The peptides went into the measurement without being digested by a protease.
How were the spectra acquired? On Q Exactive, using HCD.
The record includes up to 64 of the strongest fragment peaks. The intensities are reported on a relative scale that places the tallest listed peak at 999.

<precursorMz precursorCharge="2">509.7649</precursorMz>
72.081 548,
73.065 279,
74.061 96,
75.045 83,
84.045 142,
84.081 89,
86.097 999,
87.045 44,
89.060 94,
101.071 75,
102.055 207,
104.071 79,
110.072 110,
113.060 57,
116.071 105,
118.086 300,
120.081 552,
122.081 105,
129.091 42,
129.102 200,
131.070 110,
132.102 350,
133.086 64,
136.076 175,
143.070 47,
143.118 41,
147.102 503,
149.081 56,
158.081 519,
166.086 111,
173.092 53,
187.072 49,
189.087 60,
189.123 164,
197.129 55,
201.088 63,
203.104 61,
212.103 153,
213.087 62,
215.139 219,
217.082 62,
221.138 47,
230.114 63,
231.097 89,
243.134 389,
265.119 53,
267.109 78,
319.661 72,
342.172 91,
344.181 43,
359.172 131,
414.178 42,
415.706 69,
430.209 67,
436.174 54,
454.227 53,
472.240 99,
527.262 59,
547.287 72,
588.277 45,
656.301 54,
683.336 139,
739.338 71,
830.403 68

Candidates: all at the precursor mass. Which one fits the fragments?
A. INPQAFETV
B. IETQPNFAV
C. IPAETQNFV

Choice B, IETQPNFAV.

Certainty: 99%
Annotation: imm V 72.081 | imm T 74.061 | imm E-H2O 84.045 | imm L/I 86.097 | imm Q 101.071 | imm E 102.055 | y1 118.086 | imm F 120.081 | y2 189.123 | a2 215.139 | b2 243.134 | b3 344.181 | int(PNF) 359.172 | int(PNFA) 430.209 | b4-H2O 454.227 | b4 472.240 | y5 547.287 | b6 683.336 | b7 830.403